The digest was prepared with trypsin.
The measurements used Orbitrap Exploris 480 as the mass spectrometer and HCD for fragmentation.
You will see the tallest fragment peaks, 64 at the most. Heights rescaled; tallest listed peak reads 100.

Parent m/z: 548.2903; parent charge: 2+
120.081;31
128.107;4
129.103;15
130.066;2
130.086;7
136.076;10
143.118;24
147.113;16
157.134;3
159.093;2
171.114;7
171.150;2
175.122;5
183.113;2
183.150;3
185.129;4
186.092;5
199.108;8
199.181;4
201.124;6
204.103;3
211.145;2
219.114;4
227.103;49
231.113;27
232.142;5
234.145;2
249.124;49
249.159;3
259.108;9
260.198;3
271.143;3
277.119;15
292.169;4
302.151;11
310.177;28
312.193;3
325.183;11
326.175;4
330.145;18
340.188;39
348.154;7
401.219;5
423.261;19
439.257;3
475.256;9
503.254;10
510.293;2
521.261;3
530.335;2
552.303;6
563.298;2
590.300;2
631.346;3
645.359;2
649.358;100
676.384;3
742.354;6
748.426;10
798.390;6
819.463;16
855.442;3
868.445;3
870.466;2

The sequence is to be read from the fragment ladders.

Precursor m/z 548.2903, charge 2+, neutral mass 1094.566 Da.

y ladder, read from the C-terminal end, beginning with water plus a proton (19.018):
y1 147.113: +128.095 = K
y2 310.177: +163.064 = Y
y3 423.261: +113.084 = L/I
y4 552.303: +129.042 = E
y5 649.358: +97.055 = P
y6 748.426: +99.068 = V
y7 819.463: +71.037 = A
MH+ minus the last y ion: 276.11 = perhaps E + F (order unknown)

b-ion ladder, read starting at the N-terminus, from a single proton (1.007):
b2 277.119: +276.112 = perhaps E + F (order unknown)
b3 348.154: +71.035 = A

Result: {276.112}AVPELYK, incomplete where a mass is shown. Read L as L or I.

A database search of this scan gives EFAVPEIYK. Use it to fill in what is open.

The gap of 276.112 is EF, calculated 276.111.
Its calculated mass is 1094.565 Da, and the precursor gives 1094.566.

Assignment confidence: 0.99
Peak labels: 147.113: y1 | 310.177: y2 | 423.261: y3 | 552.303: y4 | 649.358: y5 | 325.183: y5^2+ | 748.426: y6 | 819.463: y7 | 277.119: b2 | 348.154: b3 | 129.103: y1-H2O | 130.086: y1-NH3 | 631.346: y5-H2O | 475.256: y8-NH3^2+ | 259.108: b2-H2O | 330.145: b3-H2O | 249.124: a2 | 143.118: internal AV-CO | 171.114: internal AV | 199.108: internal PE-CO | 219.114: internal FA | 227.103: internal PE | 326.175: internal VPE | 340.188: internal PEI | 439.257: internal VPEI | 503.254: internal PEIY | 120.081: Imm-F | 136.076: Imm-Y